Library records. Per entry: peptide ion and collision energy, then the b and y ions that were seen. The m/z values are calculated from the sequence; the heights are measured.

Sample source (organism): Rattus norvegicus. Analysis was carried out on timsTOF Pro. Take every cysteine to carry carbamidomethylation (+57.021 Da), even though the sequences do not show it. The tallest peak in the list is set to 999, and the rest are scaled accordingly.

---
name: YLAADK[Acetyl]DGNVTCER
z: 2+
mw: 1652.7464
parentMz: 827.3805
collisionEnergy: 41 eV
peakList:
  - [277.155, 599, "b2"]
  - [304.162, 427, "y2"]
  - [348.192, 541, "b3"]
  - [419.229, 900, "b4"]
  - [464.192, 479, "y3"]
  - [534.256, 229, "b5"]
  - [565.240, 708, "y4"]
  - [664.308, 583, "y5"]
  - [704.361, 354, "b6"]
  - [778.351, 505, "y6"]
  - [819.388, 333, "b7"]
  - [835.373, 999, "y7"]
  - [876.410, 229, "b8"]
  - [950.400, 603, "y8"]
  - [990.453, 364, "b9"]
  - [1089.521, 182, "b10"]
  - [1120.505, 328, "y9"]
  - [1190.569, 208, "b11"]
  - [1235.532, 338, "y10"]
  - [1306.569, 156, "y11"]
  - [1350.599, 323, "b12"]
  - [1377.606, 193, "y12"]
  - [1479.642, 219, "b13"]

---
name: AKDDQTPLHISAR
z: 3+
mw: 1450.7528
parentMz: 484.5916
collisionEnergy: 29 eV
peakList:
  - [292.169, 475, "y5++"]
  - [333.188, 916, "y3"]
  - [378.680, 999, "b7++"]
  - [397.238, 872, "y7++"]
  - [430.193, 513, "b4"]
  - [446.272, 712, "y4"]
  - [447.761, 601, "y8++"]
  - [503.751, 458, "b9++"]
  - [511.791, 409, "y9++"]
  - [569.304, 508, "y10++"]
  - [583.331, 684, "y5"]
  - [626.818, 861, "y11++"]
  - [639.328, 254, "b12++"]
  - [659.299, 640, "b6"]
  - [690.865, 475, "y12++"]
  - [696.415, 579, "y6"]
  - [756.352, 110, "b7"]
  - [793.468, 795, "y7"]
  - [869.436, 210, "b8"]
  - [894.516, 138, "y8"]
  - [1022.574, 348, "y9"]

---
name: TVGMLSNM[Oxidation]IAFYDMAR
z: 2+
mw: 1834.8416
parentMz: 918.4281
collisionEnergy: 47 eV
peakList:
  - [258.145, 645, "b3"]
  - [377.197, 459, "y3"]
  - [389.185, 884, "b4"]
  - [492.223, 472, "y4"]
  - [502.269, 589, "b5"]
  - [589.301, 270, "b6"]
  - [655.287, 999, "y5"]
  - [703.344, 360, "b7"]
  - [802.355, 689, "y6"]
  - [873.392, 202, "y7"]
  - [1034.501, 34, "b10"]
  - [1133.512, 205, "y9"]
  - [1247.555, 403, "y10"]
  - [1334.587, 555, "y11"]
  - [1447.671, 43, "y12"]
  - [1635.733, 62, "y14"]

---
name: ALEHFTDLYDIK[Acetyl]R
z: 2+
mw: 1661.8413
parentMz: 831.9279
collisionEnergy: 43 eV
peakList:
  - [345.224, 158, "y2"]
  - [451.230, 999, "b4"]
  - [458.309, 371, "y3"]
  - [573.336, 261, "y4"]
  - [598.298, 935, "b5"]
  - [699.346, 415, "b6"]
  - [736.399, 639, "y5"]
  - [814.373, 318, "b7"]
  - [849.483, 550, "y6"]
  - [927.457, 208, "b8"]
  - [964.510, 584, "y7"]
  - [1065.557, 481, "y8"]
  - [1090.520, 121, "b9"]
  - [1205.547, 149, "b10"]
  - [1212.626, 270, "y9"]
  - [1318.631, 142, "b11"]
  - [1349.685, 161, "y10"]
  - [1478.727, 78, "y11"]
  - [1488.737, 48, "b12"]

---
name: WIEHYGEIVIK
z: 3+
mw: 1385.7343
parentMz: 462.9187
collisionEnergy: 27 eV
peakList:
  - [472.349, 107, "y4"]
  - [479.771, 74, "y8++"]
  - [544.293, 595, "y9++"]
  - [600.835, 999, "y10++"]
  - [658.413, 974, "y6"]
  - [821.477, 149, "y7"]
  - [915.400, 545, "b7"]
  - [958.536, 380, "y8"]
  - [1028.484, 339, "b8"]

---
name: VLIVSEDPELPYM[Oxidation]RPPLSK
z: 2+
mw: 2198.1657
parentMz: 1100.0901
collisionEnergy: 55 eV
peakList:
  - [213.160, 804, "b2"]
  - [326.244, 707, "b3"]
  - [425.312, 999, "b4"]
  - [512.344, 122, "b5"]
  - [641.387, 573, "b6"]
  - [756.414, 536, "b7"]
  - [982.509, 475, "b9"]
  - [1104.587, 779, "y9"]

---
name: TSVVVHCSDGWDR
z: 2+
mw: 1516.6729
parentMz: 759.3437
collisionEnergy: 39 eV
peakList:
  - [288.155, 858, "b3"]
  - [387.224, 670, "b4"]
  - [486.292, 799, "b5"]
  - [533.247, 705, "y4"]
  - [623.351, 999, "b6"]
  - [648.274, 423, "y5"]
  - [735.306, 646, "y6"]
  - [783.382, 564, "b7"]
  - [895.336, 599, "y7"]
  - [985.441, 928, "b9"]
  - [1032.395, 717, "y8"]
  - [1131.464, 411, "y9"]
  - [1230.532, 129, "y10"]
  - [1329.600, 646, "y11"]

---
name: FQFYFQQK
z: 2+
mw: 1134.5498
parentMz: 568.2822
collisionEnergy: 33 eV
peakList:
  - [275.171, 824, "y2"]
  - [276.134, 824, "b2"]
  - [403.230, 546, "y3"]
  - [550.298, 474, "y4"]
  - [586.266, 999, "b4"]
  - [713.362, 453, "y5"]
  - [733.334, 494, "b5"]
  - [860.430, 598, "y6"]
  - [988.489, 453, "y7"]

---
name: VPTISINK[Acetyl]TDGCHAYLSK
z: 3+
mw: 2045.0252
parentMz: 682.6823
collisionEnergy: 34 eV
peakList:
  - [234.145, 38, "y2"]
  - [298.176, 473, "b3"]
  - [347.229, 197, "y3"]
  - [359.698, 303, "y6++"]
  - [411.260, 326, "b4"]
  - [468.224, 306, "y8++"]
  - [498.292, 106, "b5"]
  - [498.790, 194, "b9++"]
  - [510.292, 223, "y4"]
  - [525.737, 394, "y9++"]
  - [576.261, 147, "y10++"]
  - [581.329, 273, "y5"]
  - [611.376, 109, "b6"]
  - [661.314, 361, "y11++"]
  - [718.335, 188, "y12++"]
  - [718.388, 229, "y6"]
  - [725.419, 156, "b7"]
  - [733.359, 188, "b13++"]
  - [768.877, 467, "b14++"]
  - [774.877, 400, "y13++"]
  - [818.393, 999, "y14++"]
  - [850.409, 220, "b15++"]
  - [874.935, 543, "y15++"]
  - [878.419, 62, "y7"]
  - [895.525, 88, "b8"]
  - [906.951, 129, "b16++"]
  - [925.459, 361, "y16++"]
  - [935.440, 291, "y8"]
  - [950.467, 206, "b17++"]
  - [973.986, 344, "y17++"]
  - [996.572, 197, "b9"]
  - [1050.467, 109, "y9"]
  - [1111.599, 97, "b10"]
  - [1151.515, 103, "y10"]
  - [1321.620, 71, "y11"]
  - [1435.663, 91, "y12"]
  - [1635.780, 188, "y14"]

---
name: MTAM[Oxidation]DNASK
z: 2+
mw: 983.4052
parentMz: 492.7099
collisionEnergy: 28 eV
peakList:
  - [233.095, 516, "b2"]
  - [305.182, 340, "y3"]
  - [419.225, 738, "y4"]
  - [534.252, 209, "y5"]
  - [566.195, 157, "b5"]
  - [681.287, 392, "y6"]
  - [752.324, 999, "y7"]
  - [853.372, 346, "y8"]